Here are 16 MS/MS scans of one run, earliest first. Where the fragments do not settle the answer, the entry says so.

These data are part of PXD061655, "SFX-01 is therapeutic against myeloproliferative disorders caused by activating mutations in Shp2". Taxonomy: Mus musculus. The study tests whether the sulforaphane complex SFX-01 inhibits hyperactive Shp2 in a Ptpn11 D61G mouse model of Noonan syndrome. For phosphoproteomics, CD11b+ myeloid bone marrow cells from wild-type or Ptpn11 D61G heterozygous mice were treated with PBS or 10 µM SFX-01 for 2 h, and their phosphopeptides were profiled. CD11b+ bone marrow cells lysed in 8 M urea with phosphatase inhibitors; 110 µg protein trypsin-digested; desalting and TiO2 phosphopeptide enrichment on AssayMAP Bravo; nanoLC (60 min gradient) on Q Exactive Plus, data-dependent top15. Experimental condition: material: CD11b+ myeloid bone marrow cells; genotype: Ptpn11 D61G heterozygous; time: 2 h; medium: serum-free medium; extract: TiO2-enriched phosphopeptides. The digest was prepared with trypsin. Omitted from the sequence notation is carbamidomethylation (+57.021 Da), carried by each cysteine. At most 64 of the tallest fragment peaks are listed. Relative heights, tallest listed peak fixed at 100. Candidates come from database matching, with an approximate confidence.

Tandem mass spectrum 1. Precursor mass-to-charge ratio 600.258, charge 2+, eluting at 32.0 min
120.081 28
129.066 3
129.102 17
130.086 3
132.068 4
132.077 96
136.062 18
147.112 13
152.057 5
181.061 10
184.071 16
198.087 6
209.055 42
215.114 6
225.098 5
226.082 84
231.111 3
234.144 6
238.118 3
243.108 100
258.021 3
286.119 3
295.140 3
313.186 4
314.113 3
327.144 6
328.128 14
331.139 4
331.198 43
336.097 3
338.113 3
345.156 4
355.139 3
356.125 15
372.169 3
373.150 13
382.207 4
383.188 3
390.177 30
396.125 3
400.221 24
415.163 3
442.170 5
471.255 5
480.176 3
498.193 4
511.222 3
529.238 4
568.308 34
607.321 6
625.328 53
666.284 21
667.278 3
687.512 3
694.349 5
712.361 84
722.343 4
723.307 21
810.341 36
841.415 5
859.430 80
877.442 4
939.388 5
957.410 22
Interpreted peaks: 147.11 (y1); 234.14 (y2); 331.20 (y3); 498.19 (y4); 666.28 (y6); 723.31 (y7); 810.34 (y8); 957.41 (y9); 243.11 (b2); 390.18 (b3); 129.10 (y1-H2O); 130.09 (y1-NH3); 313.19 (y3-H2O); 400.22 (y4-H3PO4); 471.26 (y5-H3PO4); 568.31 (y6-H3PO4); 625.33 (y7-H3PO4); 712.36 (y8-H3PO4); 859.43 (y9-H3PO4); 939.39 (y9-H2O); 225.10 (b2-H2O); 226.08 (b2-NH3); 372.17 (b3-H2O); 373.15 (b3-NH3); 215.11 (a2); 336.10 (int PAS(ph)); 120.08 (Imm-F)
Assignment: NQFSGPAS(ph)PSK (prob. 99%)
Molecular formula: C48H75N14O20P

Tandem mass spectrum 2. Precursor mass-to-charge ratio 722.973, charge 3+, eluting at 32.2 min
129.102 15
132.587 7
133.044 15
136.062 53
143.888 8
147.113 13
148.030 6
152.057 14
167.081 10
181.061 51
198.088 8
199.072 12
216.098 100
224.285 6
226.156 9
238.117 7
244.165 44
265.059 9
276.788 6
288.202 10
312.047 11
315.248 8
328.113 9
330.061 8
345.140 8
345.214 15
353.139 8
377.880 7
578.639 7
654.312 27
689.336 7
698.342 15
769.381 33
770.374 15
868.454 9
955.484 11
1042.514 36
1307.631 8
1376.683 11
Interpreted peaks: 147.11 (y1); 244.17 (y2); 345.21 (y3); 698.34 (y6); 769.38 (y7); 868.45 (y8); 955.48 (y9); 1042.51 (y10); 216.10 (b2); 345.14 (b3); 129.10 (y1-H2O); 226.16 (y2-H2O); 1376.68 (y14-H3PO4); 198.09 (b2-H2O); 199.07 (b2-NH3); 328.11 (b3-NH3); 265.06 (int PS(ph)); 133.04 (Imm-C(cam))
Assignment: SQETSCPS(ph)PASSVASHETPK (prob. 90%); alternatively SQETS(ph)CPSPASSVASHETPK (prob. 5%)
Molecular formula: C84H136N25O38PS

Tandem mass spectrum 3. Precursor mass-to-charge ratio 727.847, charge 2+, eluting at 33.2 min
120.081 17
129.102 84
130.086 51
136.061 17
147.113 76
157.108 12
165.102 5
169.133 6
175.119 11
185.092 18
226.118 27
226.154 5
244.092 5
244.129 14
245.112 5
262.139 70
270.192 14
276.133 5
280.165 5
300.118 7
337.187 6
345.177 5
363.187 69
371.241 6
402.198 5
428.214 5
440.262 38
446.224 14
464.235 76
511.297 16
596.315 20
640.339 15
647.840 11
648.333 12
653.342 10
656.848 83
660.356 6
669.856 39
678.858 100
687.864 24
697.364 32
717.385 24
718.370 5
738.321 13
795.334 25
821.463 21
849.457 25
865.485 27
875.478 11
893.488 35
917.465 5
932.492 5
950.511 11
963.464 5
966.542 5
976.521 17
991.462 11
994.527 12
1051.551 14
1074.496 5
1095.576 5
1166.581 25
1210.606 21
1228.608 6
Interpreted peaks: 147.11 (y1); 262.14 (y2); 363.19 (y3); 464.24 (y4); 660.36 (y6); 717.39 (y7); 917.47 (y9); 270.19 (b2); 371.24 (b3); 738.32 (b6); 795.33 (b7); 991.46 (b9); 129.10 (y1-H2O); 130.09 (y1-NH3); 244.13 (y2-H2O); 245.11 (y2-NH3); 345.18 (y3-H2O); 446.22 (y4-H2O); 440.26 (b4-H3PO4); 511.30 (b5-H3PO4); 640.34 (b6-H3PO4); 697.36 (b7-H3PO4); 893.49 (b9-H3PO4); 994.53 (b10-H3PO4); 1074.50 (b10-H2O); 1095.58 (b11-H3PO4); 1210.61 (b12-H3PO4); 963.46 (a9); 678.86 (precursor-H3PO4++)
Assignment: RLTS(ph)AEGPVTTDK (prob. 98%)
Molecular formula: C57H100N17O25P

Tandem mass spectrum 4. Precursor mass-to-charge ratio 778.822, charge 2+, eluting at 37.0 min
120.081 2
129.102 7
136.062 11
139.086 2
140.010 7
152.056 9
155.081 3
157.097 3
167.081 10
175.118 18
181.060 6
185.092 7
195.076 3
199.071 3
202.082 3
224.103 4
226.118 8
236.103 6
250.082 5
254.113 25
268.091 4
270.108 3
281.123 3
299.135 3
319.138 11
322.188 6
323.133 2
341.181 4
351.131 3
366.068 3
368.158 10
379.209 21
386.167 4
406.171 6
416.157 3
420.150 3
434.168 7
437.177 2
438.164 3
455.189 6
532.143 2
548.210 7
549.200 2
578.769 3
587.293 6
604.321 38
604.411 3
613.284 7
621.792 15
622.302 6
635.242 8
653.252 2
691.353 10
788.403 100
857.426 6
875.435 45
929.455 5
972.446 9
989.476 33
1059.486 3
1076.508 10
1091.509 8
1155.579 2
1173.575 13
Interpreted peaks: 175.12 (y1); 322.19 (y2); 379.21 (y3); 604.32 (y5); 691.35 (y6); 788.40 (y7); 875.44 (y8); 989.48 (y9); 1076.51 (y10); 1173.58 (y11); 587.29 (y11++); 857.43 (y8-H2O); 972.45 (y9-NH3); 1059.49 (y10-NH3); 578.77 (y11-NH3++); 621.79 (y12-H3PO4++); 199.07 (b2-H2O); 366.07 (b3-H2O); 157.10 (int PS-CO); 167.08 (int PS-H2O); 185.09 (int PS); 202.08 (int SN); 226.12 (int PQ); 281.12 (int PSN-H2O); 299.14 (int PSN); 386.17 (int PSNS); 120.08 (Imm-F)
Assignment: ESS(ph)PSNSPSPQGFR (prob. 90%); alternatively ES(ph)SPSNSPSPQGFR (prob. 5%)
Molecular formula: C61H94N19O27P

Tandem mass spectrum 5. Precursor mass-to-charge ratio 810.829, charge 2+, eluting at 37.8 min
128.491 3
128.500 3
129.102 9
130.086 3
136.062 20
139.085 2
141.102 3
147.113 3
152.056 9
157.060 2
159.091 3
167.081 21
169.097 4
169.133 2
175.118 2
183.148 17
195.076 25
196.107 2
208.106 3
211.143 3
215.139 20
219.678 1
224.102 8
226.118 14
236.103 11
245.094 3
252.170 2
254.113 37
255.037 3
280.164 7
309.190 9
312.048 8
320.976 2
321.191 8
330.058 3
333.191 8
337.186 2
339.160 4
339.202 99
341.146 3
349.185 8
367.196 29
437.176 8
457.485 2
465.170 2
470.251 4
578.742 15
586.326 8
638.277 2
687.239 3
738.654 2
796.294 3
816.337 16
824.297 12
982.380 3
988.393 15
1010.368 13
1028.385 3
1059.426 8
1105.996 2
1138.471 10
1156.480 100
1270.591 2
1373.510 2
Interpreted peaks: 147.11 (y1); 333.19 (y2); 470.25 (y3); 816.34 (y6); 988.39 (y8); 1059.43 (y9); 1156.48 (y10); 578.74 (y10++); 255.04 (b2); 465.17 (b4); 129.10 (y1-H2O); 130.09 (y1-NH3); 1138.47 (y10-H2O); 157.06 (b2-H3PO4); 254.11 (b3-H3PO4); 367.20 (b4-H3PO4); 437.18 (a4); 226.12 (int PAG); 339.20 (int IPAG); 341.15 (int PAGD); 159.09 (Imm-W)
Assignment: SS(ph)PIPAGDCGEHWK (prob. 85%); alternatively S(ph)SPIPAGDCGEHWK (prob. 15%)
Molecular formula: C66H98N19O25PS

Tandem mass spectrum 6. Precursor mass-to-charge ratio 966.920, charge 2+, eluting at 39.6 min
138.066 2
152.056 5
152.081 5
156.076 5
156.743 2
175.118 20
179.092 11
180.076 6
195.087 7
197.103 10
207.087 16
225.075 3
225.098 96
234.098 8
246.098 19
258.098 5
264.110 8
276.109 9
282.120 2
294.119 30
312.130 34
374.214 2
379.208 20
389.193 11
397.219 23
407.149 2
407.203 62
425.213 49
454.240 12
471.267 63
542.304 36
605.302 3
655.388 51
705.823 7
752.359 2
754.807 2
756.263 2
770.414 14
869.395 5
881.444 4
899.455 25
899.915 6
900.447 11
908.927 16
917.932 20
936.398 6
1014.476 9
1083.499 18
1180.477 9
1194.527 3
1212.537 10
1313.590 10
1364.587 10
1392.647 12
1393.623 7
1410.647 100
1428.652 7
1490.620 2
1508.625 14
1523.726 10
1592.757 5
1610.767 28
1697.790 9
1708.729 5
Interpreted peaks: 175.12 (y1); 374.21 (y3); 471.27 (y4); 542.30 (y5); 655.39 (y6); 770.41 (y7); 899.46 (y8); 1014.48 (y9); 1508.63 (y13); 1708.73 (y15); 225.10 (b2); 312.13 (b3); 425.21 (b4); 752.36 (b7); 454.24 (y4-NH3); 881.44 (y8-H2O); 1083.50 (y10-H3PO4); 1212.54 (y11-H3PO4); 1313.59 (y12-H3PO4); 1410.65 (y13-H3PO4); 1490.62 (y13-H2O); 705.82 (y13-H3PO4++); 1523.73 (y14-H3PO4); 1610.77 (y15-H3PO4); 1697.79 (y16-H3PO4); 207.09 (b2-H2O); 294.12 (b3-H2O); 407.20 (b4-H2O); 605.30 (b6-H2O); 936.40 (b9-H3PO4); 1180.48 (b11-H3PO4); 1364.59 (b13-H3PO4); 197.10 (a2); 397.22 (a4); 917.93 (precursor-H3PO4++)
Assignment: HSSLPTES(ph)DEDIAPAQR (prob. 99%)
Molecular formula: C76H122N23O34P

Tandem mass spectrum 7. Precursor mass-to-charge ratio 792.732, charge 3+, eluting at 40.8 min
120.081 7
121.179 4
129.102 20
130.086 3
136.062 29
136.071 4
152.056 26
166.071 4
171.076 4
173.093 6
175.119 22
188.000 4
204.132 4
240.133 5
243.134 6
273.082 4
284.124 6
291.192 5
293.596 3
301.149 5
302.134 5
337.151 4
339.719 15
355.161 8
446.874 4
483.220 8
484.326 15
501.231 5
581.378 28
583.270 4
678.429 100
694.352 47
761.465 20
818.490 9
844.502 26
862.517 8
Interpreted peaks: 175.12 (y1); 484.33 (y4); 581.38 (y5); 291.19 (y5++); 678.43 (y6); 339.72 (y6++); 302.13 (b3); 501.23 (b5); 761.47 (y7-H3PO4); 862.52 (y8-H3PO4); 284.12 (b3-H2O); 355.16 (b4-H2O); 483.22 (b5-H2O); 173.09 (a2); 301.15 (int TAQ)
Assignment: EATAQKPTASSGSTVTT(ph)PPPLVR (prob. 80%)

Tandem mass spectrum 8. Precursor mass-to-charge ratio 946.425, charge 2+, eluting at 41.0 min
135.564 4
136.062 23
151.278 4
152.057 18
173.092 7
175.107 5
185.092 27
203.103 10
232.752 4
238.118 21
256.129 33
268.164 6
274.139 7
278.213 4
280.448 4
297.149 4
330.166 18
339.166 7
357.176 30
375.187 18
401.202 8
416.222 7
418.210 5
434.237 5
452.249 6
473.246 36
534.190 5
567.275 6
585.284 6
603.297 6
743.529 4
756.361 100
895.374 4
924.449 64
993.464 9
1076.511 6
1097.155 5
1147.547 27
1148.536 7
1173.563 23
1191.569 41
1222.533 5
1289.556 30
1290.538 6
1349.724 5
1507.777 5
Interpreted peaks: 416.22 (y4); 473.25 (y5); 756.36 (y8); 924.45 (y10); 1289.56 (y13); 203.10 (b2); 274.14 (b3); 375.19 (b4); 603.30 (b6); 993.46 (y11-H3PO4); 1191.57 (y13-H3PO4); 185.09 (b2-H2O); 256.13 (b3-H2O); 357.18 (b4-H2O); 585.28 (b6-H2O); 175.11 (a2); 173.09 (int TA); 330.17 (int TLD); 401.20 (int ATLD); 534.19 (int PTS(ph)PA)
Assignment: TTATLDPTS(ph)PAPGEGPSGR (prob. 98%)
Molecular formula: C75H123N22O33P

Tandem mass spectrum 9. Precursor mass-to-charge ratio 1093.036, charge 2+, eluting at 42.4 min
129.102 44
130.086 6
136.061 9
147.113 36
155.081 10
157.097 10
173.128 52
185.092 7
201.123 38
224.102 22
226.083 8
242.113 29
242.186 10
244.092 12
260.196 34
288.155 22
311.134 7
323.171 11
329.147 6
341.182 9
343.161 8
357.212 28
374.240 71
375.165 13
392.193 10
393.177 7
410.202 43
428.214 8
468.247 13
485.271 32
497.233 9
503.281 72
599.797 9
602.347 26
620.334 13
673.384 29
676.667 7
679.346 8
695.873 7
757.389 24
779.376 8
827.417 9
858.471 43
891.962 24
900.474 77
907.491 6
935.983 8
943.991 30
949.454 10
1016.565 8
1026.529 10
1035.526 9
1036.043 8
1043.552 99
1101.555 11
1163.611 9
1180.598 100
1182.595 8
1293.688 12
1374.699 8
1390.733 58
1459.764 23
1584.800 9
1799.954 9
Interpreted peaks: 147.11 (y1); 260.20 (y2); 374.24 (y3); 503.28 (y4); 602.35 (y5); 673.38 (y6); 858.47 (y8); 1043.55 (y10); 1180.60 (y11); 1293.69 (y12); 1390.73 (y13); 695.87 (y13++); 779.38 (y14++); 949.45 (y18++); 201.12 (b2); 288.16 (b3); 129.10 (y1-H2O); 130.09 (y1-NH3); 242.19 (y2-H2O); 357.21 (y3-NH3); 485.27 (y4-H2O); 1026.53 (y10-NH3); 1459.76 (y14-H3PO4); 1799.95 (y18-H3PO4); 900.47 (y18-H3PO4++); 943.99 (y19-H3PO4++); 907.49 (b10-H3PO4); 1101.56 (b12-H3PO4); 1584.80 (b17-H3PO4); 173.13 (a2); 155.08 (int PG); 157.10 (int SP-CO); 185.09 (int SP); 224.10 (int SPG-H2O); 226.08 (int EN-H2O); 242.11 (int SPG); 244.09 (int EN); 329.15 (int SPGS); 341.18 (int VSPG); 343.16 (int VEN); 428.21 (int QAVE)
Assignment: TVSPGSVS(ph)PIHGQGQAVENLK (prob. 98%)
Molecular formula: C90H150N27O34P

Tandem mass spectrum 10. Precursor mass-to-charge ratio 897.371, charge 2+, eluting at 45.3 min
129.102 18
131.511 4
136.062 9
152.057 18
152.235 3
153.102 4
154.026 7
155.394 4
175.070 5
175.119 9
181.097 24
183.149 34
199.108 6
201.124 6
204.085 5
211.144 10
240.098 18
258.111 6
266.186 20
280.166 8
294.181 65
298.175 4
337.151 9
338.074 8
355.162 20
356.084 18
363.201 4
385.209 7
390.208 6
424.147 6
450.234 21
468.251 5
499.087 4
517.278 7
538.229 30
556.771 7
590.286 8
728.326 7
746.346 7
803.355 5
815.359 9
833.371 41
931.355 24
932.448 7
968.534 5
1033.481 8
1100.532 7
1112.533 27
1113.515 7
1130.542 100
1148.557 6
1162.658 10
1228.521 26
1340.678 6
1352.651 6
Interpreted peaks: 175.12 (y1); 390.21 (y3); 590.29 (y5); 931.36 (y8); 1228.52 (y11); 175.07 (b2); 356.08 (b3); 746.35 (y7-H3PO4); 833.37 (y8-H3PO4); 932.45 (y9-H3PO4); 1033.48 (y10-H3PO4); 1130.54 (y11-H3PO4); 1340.68 (y13-H3PO4); 338.07 (b3-H2O); 355.16 (b4-H3PO4); 181.10 (int PT-H2O); 183.15 (int PL-CO); 199.11 (int PT); 201.12 (int TV); 211.14 (int PL); 280.17 (int PTV-H2O); 298.18 (int PTV); 385.21 (int PTVS)
Assignment: SST(ph)PLPTVSSS(ph)AENTR (prob. 45%); alternatively SST(ph)PLPTVSS(ph)SAENTR (prob. 30%); alternatively S(ph)STPLPTVSSS(ph)AENTR (prob. 5%)

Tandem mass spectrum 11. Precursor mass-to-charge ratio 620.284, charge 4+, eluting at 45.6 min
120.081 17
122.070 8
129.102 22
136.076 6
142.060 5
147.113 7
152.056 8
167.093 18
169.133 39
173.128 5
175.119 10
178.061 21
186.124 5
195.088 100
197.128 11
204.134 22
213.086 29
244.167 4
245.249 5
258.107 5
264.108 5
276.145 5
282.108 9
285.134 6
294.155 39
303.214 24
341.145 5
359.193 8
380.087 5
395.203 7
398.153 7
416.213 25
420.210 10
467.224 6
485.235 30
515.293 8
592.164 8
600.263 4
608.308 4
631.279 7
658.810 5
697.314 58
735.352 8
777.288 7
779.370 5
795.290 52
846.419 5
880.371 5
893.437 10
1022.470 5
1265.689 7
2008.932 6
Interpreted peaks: 147.11 (y1); 204.13 (y2); 416.21 (y4); 795.29 (y7); 398.15 (y7++); 195.09 (b2); 294.16 (b3); 395.20 (b4); 129.10 (y1-H2O); 186.12 (y2-H2O); 485.24 (y5-H3PO4); 600.26 (y6-H3PO4); 697.31 (y7-H3PO4); 893.44 (y9-H3PO4); 276.15 (b3-H2O); 735.35 (b14-H2O++); 167.09 (a2); 169.13 (int PV-CO); 197.13 (int PV); 213.09 (int PD); 341.15 (int PEN); 380.09 (int PDS(ph)); 592.16 (int PDS(ph)PD)
Assignment: GHVTWSLHGPENATPVPDS(ph)PDGK (prob. 90%)
Molecular formula: C105H157N30O38P

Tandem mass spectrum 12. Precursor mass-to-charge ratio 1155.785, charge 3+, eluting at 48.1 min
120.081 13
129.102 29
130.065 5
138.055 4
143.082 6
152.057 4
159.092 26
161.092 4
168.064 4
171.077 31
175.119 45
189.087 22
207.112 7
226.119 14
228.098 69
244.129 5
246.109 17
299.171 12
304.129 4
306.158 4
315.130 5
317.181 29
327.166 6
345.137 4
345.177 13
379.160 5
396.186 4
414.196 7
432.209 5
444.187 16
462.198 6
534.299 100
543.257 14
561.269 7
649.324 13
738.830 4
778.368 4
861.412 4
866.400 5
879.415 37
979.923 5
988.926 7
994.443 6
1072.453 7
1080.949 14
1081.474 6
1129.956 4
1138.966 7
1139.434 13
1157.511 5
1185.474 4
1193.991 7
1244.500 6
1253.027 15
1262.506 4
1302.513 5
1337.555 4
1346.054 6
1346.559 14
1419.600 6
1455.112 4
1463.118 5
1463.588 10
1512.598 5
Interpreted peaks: 175.12 (y1); 534.30 (y5); 649.32 (y6); 778.37 (y7); 879.42 (y8); 189.09 (b2); 246.11 (b3); 345.18 (b4); 432.21 (b5); 866.40 (b8); 861.41 (y8-H2O); 738.83 (y13-H3PO4++); 988.93 (y17-H3PO4++); 1129.96 (y19-H3PO4++); 171.08 (b2-H2O); 228.10 (b3-H2O); 327.17 (b4-H2O); 414.20 (b5-H2O); 561.27 (b6-H2O); 161.09 (a2); 317.18 (a4); 226.12 (int GVS-H2O); 244.13 (int GVS); 345.14 (int TQD); 120.08 (Imm-F); 159.09 (Imm-W)
Assignment: STGVSFWTQDS(ph)DENEQERQS(ph)DTEDGSSKR (prob. 85%); alternatively STGVSFWT(ph)QDSDENEQERQS(ph)DTEDGSSKR (prob. 5%); alternatively STGVSFWT(ph)QDS(ph)DENEQERQSDTEDGSSKR (prob. 5%)
Molecular formula: C132H203N41O65P2

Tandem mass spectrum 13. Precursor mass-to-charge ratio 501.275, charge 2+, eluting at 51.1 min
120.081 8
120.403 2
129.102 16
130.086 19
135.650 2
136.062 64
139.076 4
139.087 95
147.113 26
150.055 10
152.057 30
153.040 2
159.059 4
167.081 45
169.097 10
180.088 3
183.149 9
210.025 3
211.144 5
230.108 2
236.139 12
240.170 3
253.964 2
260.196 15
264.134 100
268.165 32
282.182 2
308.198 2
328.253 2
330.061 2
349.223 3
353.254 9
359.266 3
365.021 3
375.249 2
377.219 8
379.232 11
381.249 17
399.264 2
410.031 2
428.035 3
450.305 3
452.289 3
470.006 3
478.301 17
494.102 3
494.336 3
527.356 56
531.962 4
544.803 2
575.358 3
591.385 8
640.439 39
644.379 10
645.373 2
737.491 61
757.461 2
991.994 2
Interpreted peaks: 147.11 (y1); 260.20 (y2); 359.27 (y3); 527.36 (y5); 640.44 (y6); 737.49 (y7); 129.10 (y1-H2O); 130.09 (y1-NH3); 167.08 (b2-H3PO4); 264.13 (b3-H3PO4); 377.22 (b4-H3PO4); 644.38 (b7-H3PO4); 757.46 (b8-H3PO4); 452.29 (precursor-H3PO4++); 169.10 (int PA); 183.15 (int PL-CO); 211.14 (int PL); 268.17 (int PAV); 282.18 (int LPA); 308.20 (int PPL); 379.23 (int PLPA); 381.25 (int LPAV); 478.30 (int PLPAV); 575.36 (int PPLPAV); 591.39 (int PLPAVI)
Assignment: S(ph)PPLPAVIK (prob. 99%)
Molecular formula: C44H77N10O14P

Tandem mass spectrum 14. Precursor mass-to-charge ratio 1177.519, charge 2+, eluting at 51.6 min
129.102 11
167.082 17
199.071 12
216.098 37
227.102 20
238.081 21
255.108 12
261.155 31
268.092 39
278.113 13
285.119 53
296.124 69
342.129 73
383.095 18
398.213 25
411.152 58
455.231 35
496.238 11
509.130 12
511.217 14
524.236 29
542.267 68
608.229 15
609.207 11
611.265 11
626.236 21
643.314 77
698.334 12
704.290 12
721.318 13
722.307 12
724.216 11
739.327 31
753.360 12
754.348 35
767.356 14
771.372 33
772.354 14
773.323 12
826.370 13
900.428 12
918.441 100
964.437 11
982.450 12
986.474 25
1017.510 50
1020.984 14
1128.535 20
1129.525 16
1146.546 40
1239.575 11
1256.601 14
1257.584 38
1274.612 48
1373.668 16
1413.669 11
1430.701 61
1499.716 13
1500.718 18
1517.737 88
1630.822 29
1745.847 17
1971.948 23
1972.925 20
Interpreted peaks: 261.16 (y2); 398.21 (y3); 455.23 (y4); 542.27 (y5); 643.31 (y6); 771.37 (y7); 918.44 (y8); 1017.51 (y9); 1146.55 (y10); 1274.61 (y11); 1373.67 (y12); 1430.70 (y13); 1517.74 (y14); 1630.82 (y15); 1745.85 (y16); 1971.95 (y18); 986.47 (y18++); 216.10 (b2); 383.10 (b3); 724.22 (b6); 129.10 (y1-H2O); 753.36 (y7-H2O); 754.35 (y7-NH3); 900.43 (y8-H2O); 1129.53 (y10-NH3); 1256.60 (y11-H2O); 1257.58 (y11-NH3); 1413.67 (y13-NH3); 1499.72 (y14-H2O); 1500.72 (y14-NH3); 1020.98 (y19-H3PO4++); 199.07 (b2-NH3); 285.12 (b3-H3PO4); 511.22 (b5-H3PO4); 626.24 (b6-H3PO4); 739.33 (b7-H3PO4); 982.45 (b10-H3PO4); 1128.54 (precursor-H3PO4++); 227.10 (int PE); 342.13 (int PED); 509.13 (int S(ph)PED)
Assignment: SQS(ph)PEDLSGVQEVFQTSGHNK (prob. 99%)
Molecular formula: C95H149N28O40P

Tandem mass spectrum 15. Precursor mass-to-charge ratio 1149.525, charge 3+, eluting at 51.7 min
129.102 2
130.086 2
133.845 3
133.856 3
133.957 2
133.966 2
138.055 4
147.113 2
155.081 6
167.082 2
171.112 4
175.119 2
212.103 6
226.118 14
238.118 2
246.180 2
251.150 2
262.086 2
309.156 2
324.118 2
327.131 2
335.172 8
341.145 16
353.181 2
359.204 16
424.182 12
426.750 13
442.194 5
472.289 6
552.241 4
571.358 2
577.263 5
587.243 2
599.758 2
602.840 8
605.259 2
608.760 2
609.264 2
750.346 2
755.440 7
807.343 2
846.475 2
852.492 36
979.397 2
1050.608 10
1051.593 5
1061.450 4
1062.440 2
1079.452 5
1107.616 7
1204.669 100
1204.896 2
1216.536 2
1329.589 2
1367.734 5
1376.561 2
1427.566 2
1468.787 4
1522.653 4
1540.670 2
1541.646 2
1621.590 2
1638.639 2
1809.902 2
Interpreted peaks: 175.12 (y1); 359.20 (y3); 472.29 (y4); 571.36 (y5); 755.44 (y7); 852.49 (y8); 426.75 (y8++); 1107.62 (y11); 1204.67 (y12); 602.84 (y12++); 1367.73 (y13); 1468.79 (y14); 1427.57 (b13); 1638.64 (b15); 1329.59 (b13-H3PO4); 1540.67 (b15-H3PO4); 155.08 (int PG); 212.10 (int NP); 226.12 (int PQ); 251.15 (int LH); 262.09 (int M(ox)N); 309.16 (int PNP); 341.15 (int PQD); 353.18 (int PGPT); 442.19 (int PQDT); 552.24 (int PNPQD); 605.26 (int PQDTY)
Assignment: TSSDS(ph)ALHTSVM(ox)NPNPQDTYPGPTPPSVLPSR (prob. 20%); alternatively TSS(ph)DSALHTSVM(ox)NPNPQDTYPGPTPPSVLPSR (prob. 20%); alternatively TS(ph)SDSALHTSVM(ox)NPNPQDTYPGPTPPSVLPSR (prob. 15%); alternatively T(ph)SSDSALHTSVM(ox)NPNPQDTYPGPTPPSVLPSR (prob. 15%)

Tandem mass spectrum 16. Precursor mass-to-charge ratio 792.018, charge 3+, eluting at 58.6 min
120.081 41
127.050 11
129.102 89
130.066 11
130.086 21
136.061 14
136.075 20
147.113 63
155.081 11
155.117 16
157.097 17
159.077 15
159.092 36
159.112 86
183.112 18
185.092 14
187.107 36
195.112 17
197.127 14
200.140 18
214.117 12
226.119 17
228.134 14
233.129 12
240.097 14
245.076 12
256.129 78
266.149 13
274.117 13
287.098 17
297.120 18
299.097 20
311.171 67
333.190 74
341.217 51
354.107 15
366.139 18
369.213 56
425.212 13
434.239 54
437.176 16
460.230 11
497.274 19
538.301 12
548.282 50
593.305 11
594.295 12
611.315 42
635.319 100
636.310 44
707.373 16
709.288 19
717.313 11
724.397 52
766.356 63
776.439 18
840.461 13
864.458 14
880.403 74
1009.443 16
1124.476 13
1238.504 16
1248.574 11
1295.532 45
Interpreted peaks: 147.11 (y1); 333.19 (y2); 434.24 (y3); 548.28 (y4); 635.32 (y5); 766.36 (y6); 880.40 (y7); 1009.44 (y8); 1124.48 (y9); 1238.50 (y10); 1295.53 (y11); 187.11 (b2); 354.11 (b3); 709.29 (b6); 129.10 (y1-H2O); 130.09 (y1-NH3); 717.31 (y13-H2O++); 256.13 (b3-H3PO4); 369.21 (b4-H3PO4); 497.27 (b5-H3PO4); 611.32 (b6-H3PO4); 724.40 (b7-H3PO4); 159.11 (a2); 157.10 (int GV); 159.08 (int TG); 200.14 (int NI-CO); 214.12 (int GVG); 228.13 (int NI); 245.08 (int DE); 287.10 (int GND); 159.09 (Imm-W)
Assignment: SVS(ph)IQNITGVGNDENMSNTWK (prob. 95%)
Molecular formula: C95H153N28O39PS